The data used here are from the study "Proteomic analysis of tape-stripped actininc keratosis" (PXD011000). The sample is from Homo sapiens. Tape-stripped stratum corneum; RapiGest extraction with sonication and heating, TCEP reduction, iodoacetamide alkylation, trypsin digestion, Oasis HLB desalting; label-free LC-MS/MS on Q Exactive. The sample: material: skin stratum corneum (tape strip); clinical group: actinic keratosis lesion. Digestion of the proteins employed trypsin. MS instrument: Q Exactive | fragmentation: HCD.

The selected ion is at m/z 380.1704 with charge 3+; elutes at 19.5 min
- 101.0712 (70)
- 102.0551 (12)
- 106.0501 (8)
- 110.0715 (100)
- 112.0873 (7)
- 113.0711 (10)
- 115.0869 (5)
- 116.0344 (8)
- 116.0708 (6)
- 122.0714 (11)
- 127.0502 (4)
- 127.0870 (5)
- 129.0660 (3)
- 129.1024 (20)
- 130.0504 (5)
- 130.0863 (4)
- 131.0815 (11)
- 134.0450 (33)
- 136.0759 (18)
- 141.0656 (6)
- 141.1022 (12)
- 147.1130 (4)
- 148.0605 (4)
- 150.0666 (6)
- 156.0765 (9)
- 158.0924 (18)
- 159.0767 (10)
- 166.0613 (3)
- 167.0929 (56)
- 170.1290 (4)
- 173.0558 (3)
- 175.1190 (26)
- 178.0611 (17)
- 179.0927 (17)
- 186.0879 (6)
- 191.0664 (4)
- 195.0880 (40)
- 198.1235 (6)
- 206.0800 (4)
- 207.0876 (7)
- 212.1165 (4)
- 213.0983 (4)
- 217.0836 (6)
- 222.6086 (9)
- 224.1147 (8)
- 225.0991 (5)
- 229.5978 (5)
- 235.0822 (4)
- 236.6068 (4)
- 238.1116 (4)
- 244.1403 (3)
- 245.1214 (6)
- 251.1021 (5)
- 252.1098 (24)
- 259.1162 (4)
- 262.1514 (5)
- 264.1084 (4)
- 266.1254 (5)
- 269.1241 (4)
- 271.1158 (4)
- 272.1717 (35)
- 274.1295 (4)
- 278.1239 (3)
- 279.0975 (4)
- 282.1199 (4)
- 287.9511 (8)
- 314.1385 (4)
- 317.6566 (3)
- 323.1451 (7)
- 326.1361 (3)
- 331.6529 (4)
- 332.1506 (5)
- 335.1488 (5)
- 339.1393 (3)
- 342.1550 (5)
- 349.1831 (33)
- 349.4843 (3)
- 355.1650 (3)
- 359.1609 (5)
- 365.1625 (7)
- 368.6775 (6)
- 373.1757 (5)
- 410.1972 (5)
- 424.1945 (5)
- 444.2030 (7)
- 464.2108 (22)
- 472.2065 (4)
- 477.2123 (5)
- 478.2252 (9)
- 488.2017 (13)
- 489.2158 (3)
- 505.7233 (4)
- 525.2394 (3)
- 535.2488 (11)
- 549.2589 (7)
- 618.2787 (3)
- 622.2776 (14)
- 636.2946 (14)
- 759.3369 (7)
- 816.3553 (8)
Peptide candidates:
1. [Carbamidomethyl]-AGHGHSADSSR 80%
Measured neutral mass: 1137.489 Da
Ion assignments: 101.07 [a1] | 110.07 [immonium H] | 112.09 [immonium R-NH3] | 129.07 [b1] | 158.09 [a2] | 175.12 [y1] | 186.09 [b2] | 244.14 [y2-H2O] | 245.12 [y2-NH3] | 252.11 [int. GHG] | 259.12 [b5++] | 262.15 [y2] | 264.11 [int. GHS-H2O] | 282.12 [int. GHS] | 323.15 [b3] | 349.18 [y3] | 464.21 [y4] | 477.21 [y9++] | 505.72 [y10++] | 535.25 [y5] | 622.28 [y6] | 759.34 [y7] | 816.36 [y8]